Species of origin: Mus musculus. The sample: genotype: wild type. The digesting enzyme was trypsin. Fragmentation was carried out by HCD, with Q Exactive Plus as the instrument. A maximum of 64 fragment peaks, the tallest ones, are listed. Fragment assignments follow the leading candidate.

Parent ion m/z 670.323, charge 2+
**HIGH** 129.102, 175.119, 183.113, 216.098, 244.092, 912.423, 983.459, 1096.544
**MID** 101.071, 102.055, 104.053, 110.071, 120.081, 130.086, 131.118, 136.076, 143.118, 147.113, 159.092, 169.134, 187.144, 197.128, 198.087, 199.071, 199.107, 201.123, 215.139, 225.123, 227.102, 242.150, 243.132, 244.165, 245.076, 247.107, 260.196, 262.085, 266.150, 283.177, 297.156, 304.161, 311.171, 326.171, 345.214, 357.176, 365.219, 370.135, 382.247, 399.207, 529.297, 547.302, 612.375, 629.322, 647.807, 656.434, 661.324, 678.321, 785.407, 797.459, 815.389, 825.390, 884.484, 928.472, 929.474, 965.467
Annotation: 175.119 (y1 +R); 547.302 (y4 +MQL); 825.390 (y6 +YD); 912.423 (y7 +S); 983.459 (y8 +A); 1096.544 (y9 +L); 244.092 (b2 +[Carbamidomethyl]-GE); 357.176 (b3 +L); 216.098 (a2); 215.139 (internal-EL-CO); 225.123 (internal-EL-H2O); 242.150 (internal-QL); 243.132 (internal-EL); 101.071 (imm. Q); 102.055 (imm. E); 104.053 (imm. M); 136.076 (imm. Y)
What it could be:
1) [Carbamidomethyl]-GELASYDMQLR (prob. 0.60)
2) GE[Carbamidomethyl]LASYDMQLR (prob. 0.10)
Localization is not certain.